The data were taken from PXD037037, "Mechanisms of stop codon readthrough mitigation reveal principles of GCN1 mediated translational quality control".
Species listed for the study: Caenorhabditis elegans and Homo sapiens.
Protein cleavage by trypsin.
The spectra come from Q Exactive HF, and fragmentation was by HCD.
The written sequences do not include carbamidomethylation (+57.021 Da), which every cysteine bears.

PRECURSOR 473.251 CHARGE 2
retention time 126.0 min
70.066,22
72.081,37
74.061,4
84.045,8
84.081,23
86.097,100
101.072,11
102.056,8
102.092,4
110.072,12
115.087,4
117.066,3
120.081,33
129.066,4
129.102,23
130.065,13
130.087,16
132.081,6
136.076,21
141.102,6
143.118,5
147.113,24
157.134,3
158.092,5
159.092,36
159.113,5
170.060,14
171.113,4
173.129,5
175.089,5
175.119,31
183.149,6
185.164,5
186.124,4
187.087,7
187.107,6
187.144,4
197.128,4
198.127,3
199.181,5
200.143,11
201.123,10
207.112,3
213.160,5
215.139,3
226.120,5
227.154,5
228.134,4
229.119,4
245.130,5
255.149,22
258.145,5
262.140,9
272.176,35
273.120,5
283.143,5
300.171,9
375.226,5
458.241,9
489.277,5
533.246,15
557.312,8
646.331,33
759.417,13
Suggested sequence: WLIGWDR
Conf.: near certain
Next best: nothing close
PTMs: none; Cleavages seen: 4 of 6; Protein: CRAL-TRIO domain-containing protein (ctg-2, Q22467); Protein positions: 54-60; Organism: Caenorhabditis elegans; Stretches of unproven order: G4-D6
Labelled peaks:
70.066,22 (?)
72.081,37 (?)
74.061,4 (?)
84.045,8 (?)
84.081,23 (?)
86.097,100 (imm(L/I))
101.072,11 (?)
102.056,8 (?)
102.092,4 (?)
110.072,12 (?)
115.087,4 (?)
117.066,3 (?)
120.081,33 (?)
129.066,4 (?)
129.102,23 (?)
130.065,13 (?)
130.087,16 (?)
132.081,6 (?)
136.076,21 (?)
141.102,6 (?)
143.118,5 (?)
147.113,24 (?)
157.134,3 (?)
158.092,5 (y1-NH3+)
159.092,36 (imm(W))
159.113,5 (?)
170.060,14 (?)
171.113,4 (?)
173.129,5 (?)
175.089,5 (?)
175.119,31 (y1+)
183.149,6 (?)
185.164,5 (?)
186.124,4 (?)
187.087,7 (?)
187.107,6 (?)
187.144,4 (?)
197.128,4 (?)
198.127,3 (?)
199.181,5 (?)
200.143,11 (?)
201.123,10 (?)
207.112,3 (?)
213.160,5 (?)
215.139,3 (?)
226.120,5 (?)
227.154,5 (?)
228.134,4 (?)
229.119,4 (?)
245.130,5 (?)
255.149,22 (?)
258.145,5 (?)
262.140,9 (?)
272.176,35 (a2+)
273.120,5 (y2-NH3+)
283.143,5 (?)
300.171,9 (b2+)
375.226,5 (?)
458.241,9 (?)
489.277,5 (?)
533.246,15 (y4+)
557.312,8 (?)
646.331,33 (y5+)
759.417,13 (y6+)